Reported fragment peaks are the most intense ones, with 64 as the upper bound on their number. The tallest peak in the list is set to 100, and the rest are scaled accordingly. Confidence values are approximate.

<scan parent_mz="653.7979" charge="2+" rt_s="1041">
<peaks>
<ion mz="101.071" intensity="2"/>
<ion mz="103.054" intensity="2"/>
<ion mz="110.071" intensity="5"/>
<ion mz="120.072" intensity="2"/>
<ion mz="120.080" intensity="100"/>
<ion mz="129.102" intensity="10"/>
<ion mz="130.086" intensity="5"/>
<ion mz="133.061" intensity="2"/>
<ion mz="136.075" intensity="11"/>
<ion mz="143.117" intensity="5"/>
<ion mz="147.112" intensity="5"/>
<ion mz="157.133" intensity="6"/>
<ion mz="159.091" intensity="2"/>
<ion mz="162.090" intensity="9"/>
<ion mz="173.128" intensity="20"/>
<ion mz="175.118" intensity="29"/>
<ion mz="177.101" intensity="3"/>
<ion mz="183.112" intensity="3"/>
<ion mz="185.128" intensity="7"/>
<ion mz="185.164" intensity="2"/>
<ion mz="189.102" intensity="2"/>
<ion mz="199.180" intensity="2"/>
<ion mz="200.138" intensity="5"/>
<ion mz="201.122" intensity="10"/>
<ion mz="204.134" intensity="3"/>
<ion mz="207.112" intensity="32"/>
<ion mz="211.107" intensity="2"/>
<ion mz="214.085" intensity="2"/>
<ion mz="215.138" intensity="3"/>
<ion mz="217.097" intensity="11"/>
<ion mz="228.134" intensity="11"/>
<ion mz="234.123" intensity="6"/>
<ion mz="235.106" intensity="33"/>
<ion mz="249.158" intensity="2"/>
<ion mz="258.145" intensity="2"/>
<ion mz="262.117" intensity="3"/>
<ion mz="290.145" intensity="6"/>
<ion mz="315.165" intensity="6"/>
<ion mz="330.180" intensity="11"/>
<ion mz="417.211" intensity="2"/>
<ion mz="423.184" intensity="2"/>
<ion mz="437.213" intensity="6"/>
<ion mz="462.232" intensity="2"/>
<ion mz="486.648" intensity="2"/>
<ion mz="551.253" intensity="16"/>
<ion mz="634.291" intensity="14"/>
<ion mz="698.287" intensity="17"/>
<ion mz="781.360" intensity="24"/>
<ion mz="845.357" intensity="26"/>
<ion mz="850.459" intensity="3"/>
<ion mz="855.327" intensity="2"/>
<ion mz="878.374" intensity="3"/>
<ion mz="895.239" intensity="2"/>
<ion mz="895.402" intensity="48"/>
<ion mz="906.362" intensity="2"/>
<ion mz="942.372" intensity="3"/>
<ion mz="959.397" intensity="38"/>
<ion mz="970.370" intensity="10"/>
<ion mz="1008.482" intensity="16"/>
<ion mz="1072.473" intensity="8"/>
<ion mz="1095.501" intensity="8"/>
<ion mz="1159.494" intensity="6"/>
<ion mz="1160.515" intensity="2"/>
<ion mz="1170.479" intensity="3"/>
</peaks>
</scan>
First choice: FSINFM(+15.99)NFDR, probability 99%
Elemental formula: C59H83N15O17S
Monoisotopic mass: 1305.5812 Da
Precursor error: +0.0 ppm
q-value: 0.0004
From protein: IPT/TIG domain-containing protein (DDB_G0281967, Q54T73)
Location: 247-256
Precursor neutral mass: 1305.581 Da
Residues the ladder does not order: F1-S2
Fragment matches: y1 175.12, y2 290.15, y3 437.21, y4 551.25, y5 698.29, y6 845.36, y6^2+ 423.18, y7 959.40, y8 1072.47, b2 235.11, b4 462.23, y5-64 634.29, y6-64 781.36, y7-64 895.40, y7-17 942.37, y8-64 1008.48, b2-18 217.10, b3-18 330.18, a2 207.11, internal SI-28 173.13, internal SI-18 183.11, internal IN-28 200.14, internal SI 201.12, internal IN 228.13, internal NF-28 234.12, internal NF 262.12, internal SIN 315.17, F immonium 120.08

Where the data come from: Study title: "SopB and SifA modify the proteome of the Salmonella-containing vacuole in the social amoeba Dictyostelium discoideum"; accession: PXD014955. Organisms in this study: Dictyostelium discoideum and Salmonella enterica subsp. enterica serovar Typhimurium str. 14028S. Sample details: fraction: gel slice 3. Enzymatic digestion was performed using trypsin. The instrument was Q Exactive, and the fragmentation method was HCD.